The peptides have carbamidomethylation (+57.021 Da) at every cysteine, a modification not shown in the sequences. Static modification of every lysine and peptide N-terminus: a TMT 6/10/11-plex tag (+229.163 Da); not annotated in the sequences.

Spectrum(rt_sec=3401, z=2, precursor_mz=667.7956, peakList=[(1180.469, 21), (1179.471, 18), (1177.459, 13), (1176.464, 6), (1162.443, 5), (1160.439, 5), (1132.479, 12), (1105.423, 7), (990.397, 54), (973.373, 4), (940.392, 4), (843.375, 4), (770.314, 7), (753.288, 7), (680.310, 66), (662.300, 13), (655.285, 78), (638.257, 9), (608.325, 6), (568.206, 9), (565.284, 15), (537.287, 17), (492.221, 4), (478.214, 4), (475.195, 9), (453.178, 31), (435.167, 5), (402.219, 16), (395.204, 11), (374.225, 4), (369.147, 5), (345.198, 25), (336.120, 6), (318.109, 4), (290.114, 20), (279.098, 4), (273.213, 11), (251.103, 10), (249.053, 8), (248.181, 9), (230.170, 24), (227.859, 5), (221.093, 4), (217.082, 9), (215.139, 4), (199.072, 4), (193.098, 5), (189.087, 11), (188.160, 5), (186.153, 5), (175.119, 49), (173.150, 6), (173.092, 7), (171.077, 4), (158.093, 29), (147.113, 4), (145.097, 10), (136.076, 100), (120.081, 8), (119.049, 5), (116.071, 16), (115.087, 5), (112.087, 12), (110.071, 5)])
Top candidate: DGYDYD[Dehydrated]GYR
Reliability: 0.90
Formula: C57[13C]4H80N13[15N]O20
Calculated monoisotopic mass: 1333.5778 Da
Share of listed intensity explained: 66%
From protein: LD40489p (SF2, Q9V3W7)
Precursor neutral mass: 1333.577 Da
Stretches of unproven order: G7-Y8
Peak identities:
175.119 y(1)
395.204 y(3)
492.221 y(4)
655.285 y(5)
770.314 y(6)
990.397 y(8)
345.198 b(1)
402.219 b(2)
565.284 b(3)
680.310 b(4)
843.375 b(5)
940.392 b(6)
158.093 y(1)-NH3
475.195 y(4)-NH3
638.257 y(5)-NH3
753.288 y(6)-NH3
973.373 y(8)-NH3
662.300 b(4)-H2O
374.225 a(2)
537.287 a(3)
193.098 internal-GY-CO
221.093 internal-GY
251.103 internal-YD-CO
279.098 internal-YD
318.109 internal-YD[Dehydrated]G
336.120 internal-GYD
112.087 imm R-NH3
136.076 imm Y
230.170 whole tag

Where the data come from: The sample is from Drosophila melanogaster. EdU pulse (about 10 min) or thymidine chase (30 min), formaldehyde fixation, click biotinylation, streptavidin capture; trypsin digestion, TMT10plex labelling, MudPIT LC-MS/MS on Exploris 480 (embryos) or Q Exactive HF (S2 cells), Proteome Discoverer search results. Sample details: extract: iPOND streptavidin pull-down of EdU-labelled nascent chromatin; multiplexed conditions: EdU pulse and thymidine chase replicates. Peptides were generated by digestion with trypsin. Ion dissociation was performed by HCD.